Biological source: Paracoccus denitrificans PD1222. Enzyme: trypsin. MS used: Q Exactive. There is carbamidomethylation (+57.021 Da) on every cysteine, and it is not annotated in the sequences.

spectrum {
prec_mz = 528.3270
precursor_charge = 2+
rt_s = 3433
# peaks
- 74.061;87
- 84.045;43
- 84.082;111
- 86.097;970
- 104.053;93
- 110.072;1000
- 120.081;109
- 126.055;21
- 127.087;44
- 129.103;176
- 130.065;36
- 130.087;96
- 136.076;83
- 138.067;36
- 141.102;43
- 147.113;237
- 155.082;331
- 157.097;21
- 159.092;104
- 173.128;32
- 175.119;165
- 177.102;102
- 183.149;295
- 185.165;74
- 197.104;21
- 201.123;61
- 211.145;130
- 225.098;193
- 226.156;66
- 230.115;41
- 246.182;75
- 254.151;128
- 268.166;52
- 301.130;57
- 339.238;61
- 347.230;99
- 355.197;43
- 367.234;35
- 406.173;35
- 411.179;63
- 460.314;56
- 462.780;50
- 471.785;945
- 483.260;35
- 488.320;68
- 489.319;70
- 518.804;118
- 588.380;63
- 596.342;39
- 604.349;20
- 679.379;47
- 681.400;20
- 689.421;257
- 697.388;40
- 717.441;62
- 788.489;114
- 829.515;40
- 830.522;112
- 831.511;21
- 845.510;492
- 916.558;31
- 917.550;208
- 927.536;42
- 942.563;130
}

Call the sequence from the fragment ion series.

Since the precursor at m/z 528.3270 has charge 2+, its neutral mass is 1054.639 Da.

y ions read from the C-terminal end; the starting point is water plus a proton (19.018):
y1 147.113: +128.095 = K
y2 246.182: +99.069 = V
y3 347.230: +101.048 = T
y4 460.314: +113.084 = L/I
y6 689.421: +229.107 = maybe Q + T; order not shown
y7 788.489: +99.068 = V
y8 845.510: +57.021 = G
y9 942.563: +97.053 = P
From the end of the y ladder to the whole peptide (MH+): 113.08 = L/I

Beginning at a proton (1.007), read the b ions from the N-terminus:
b2 211.145: +210.138 = maybe L/I + P; order not shown
b3 268.166: +57.021 = G
b4 367.234: +99.068 = V
b6 596.342: +229.108 = maybe Q + T; order not shown

Result: LPGV[229.108 Da]LTVK, incomplete where a mass is shown. Leu and Ile weigh the same, so both are written L.

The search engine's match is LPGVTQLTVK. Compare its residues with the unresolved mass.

229.108: TQ, 229.106 by calculation
Total: 1054.639 Da calculated, 1054.639 Da from the precursor.

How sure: near certain
Annotation: 74.061 -> Imm-T, 84.045 -> Imm-Q-NH3, 84.082 -> Imm-K-NH3, 86.097 -> Imm-L/I, 127.087 -> int(PG-CO), 129.103 -> y1-H2O, 130.087 -> y1-NH3, 147.113 -> y1, 155.082 -> int(PG), 157.097 -> int(GV), 173.128 -> int(VT-CO), 183.149 -> a2, 201.123 -> int(VT), 211.145 -> b2, 230.115 -> int(TQ), 246.182 -> y2, 254.151 -> int(PGV), 268.166 -> b3, 339.238 -> a4, 347.230 -> y3, 355.197 -> int(PGVT), 367.234 -> b4, 460.314 -> y4, 462.780 -> y9-H2O++, 471.785 -> y9++, 483.260 -> int(PGVTQ), 596.342 -> b6, 689.421 -> y6, 788.489 -> y7, 845.510 -> y8, 942.563 -> y9